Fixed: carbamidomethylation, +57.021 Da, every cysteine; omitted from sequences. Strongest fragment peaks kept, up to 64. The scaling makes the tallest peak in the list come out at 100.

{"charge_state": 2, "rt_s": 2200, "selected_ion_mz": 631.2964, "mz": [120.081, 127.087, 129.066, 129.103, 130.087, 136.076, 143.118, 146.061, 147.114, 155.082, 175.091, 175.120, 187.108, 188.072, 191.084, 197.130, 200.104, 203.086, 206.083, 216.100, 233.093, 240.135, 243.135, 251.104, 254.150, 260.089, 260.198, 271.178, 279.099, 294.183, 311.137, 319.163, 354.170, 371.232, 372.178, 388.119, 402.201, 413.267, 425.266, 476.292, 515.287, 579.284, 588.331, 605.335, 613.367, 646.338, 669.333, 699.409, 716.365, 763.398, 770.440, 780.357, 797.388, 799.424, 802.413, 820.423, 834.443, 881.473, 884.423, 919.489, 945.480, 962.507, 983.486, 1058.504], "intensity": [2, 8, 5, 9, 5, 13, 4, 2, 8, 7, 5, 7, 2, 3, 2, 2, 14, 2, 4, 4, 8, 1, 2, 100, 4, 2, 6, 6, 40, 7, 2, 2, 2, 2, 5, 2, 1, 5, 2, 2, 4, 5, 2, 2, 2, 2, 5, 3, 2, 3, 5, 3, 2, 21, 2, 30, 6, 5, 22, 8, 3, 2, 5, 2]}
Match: DYVSQEM(ox)VFK
How sure: very high
Runners-up: none
Calculated mass: 1260.5696 Da | Precursor mass error: +6.8 ppm | Explained intensity: 60% | Backbone bonds with an ion: 6 of 9 | Protein: Kinesin-like protein KIF16B (KIF16B, Q96L93) | Protein positions: 71-80 | Species: Homo sapiens | Precursor neutral mass: 1260.578 Da | Residues whose order the peaks leave open: D1-Y2, E6-V8
Peak annotations: {"147.114": "y1+", "294.183": "y2+", "669.333": "y5+", "797.388": "y6+", "884.423": "y7+", "983.486": "y8+", "279.099": "b2+", "129.103": "y1-H2O+", "130.087": "y1-NH3+", "476.292": "y4-CH4SO+", "605.335": "y5-CH4SO+", "780.357": "y6-NH3+", "820.423": "y7-CH4SO+", "919.489": "y8-CH4SO+", "251.104": "a2+", "187.108": "int(VS)", "216.100": "int(SQ)", "120.081": "immonium F", "136.076": "immonium Y"}

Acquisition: Species sampled: Homo sapiens. Fragmentation used: HCD.